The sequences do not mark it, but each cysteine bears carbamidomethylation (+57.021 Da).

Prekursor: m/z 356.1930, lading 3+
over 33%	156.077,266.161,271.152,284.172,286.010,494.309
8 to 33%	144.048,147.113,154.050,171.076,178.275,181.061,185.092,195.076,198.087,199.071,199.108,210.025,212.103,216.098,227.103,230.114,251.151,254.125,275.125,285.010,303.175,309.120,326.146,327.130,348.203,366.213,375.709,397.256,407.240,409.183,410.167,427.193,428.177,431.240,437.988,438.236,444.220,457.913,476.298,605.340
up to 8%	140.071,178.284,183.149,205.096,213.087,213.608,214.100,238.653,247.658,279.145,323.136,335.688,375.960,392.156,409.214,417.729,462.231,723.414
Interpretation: QSQTQPLHK
Confidence: 0.99
Modifications: none
Calculated mass: 1065.5567 Da
Intensity explained: 42%
Cleavages seen: 6 of 8
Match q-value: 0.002
Source protein: RNA-binding protein 33 (RBM33, Q96EV2)
Protein positions: 921-929
Observed mass: 1065.557 Da
Residues whose order the peaks leave open: Q1-S2, T4-Q5
Identified fragments: 147.113 -> y(1) | 198.087 -> b(2)-H2O | 199.071 -> b(2)-NH3 | 216.098 -> b(2) | 247.658 -> y(4)²⁺ | 266.161 -> y(2)-H2O | 284.172 -> y(2) | 303.175 -> y(5)-NH3²⁺ | 326.146 -> b(3)-H2O | 327.130 -> b(3)-NH3 | 348.203 -> int(PLH) | 397.256 -> y(3) | 417.729 -> y(7)-NH3²⁺ | 427.193 -> b(4)-H2O | 428.177 -> b(4)-NH3 | 476.298 -> y(4)-H2O | 494.309 -> y(4) | 605.340 -> y(5)-NH3 | 723.414 -> y(6)

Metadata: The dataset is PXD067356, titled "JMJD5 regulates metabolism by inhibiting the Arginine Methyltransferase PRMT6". Organisms in this study: Homo sapiens and Mus musculus. Conditions of this sample: genotype: JMJD5 wild type. The digesting enzyme was trypsin. The instrument in this experiment was Orbitrap Fusion Lumos; ions were fragmented by HCD.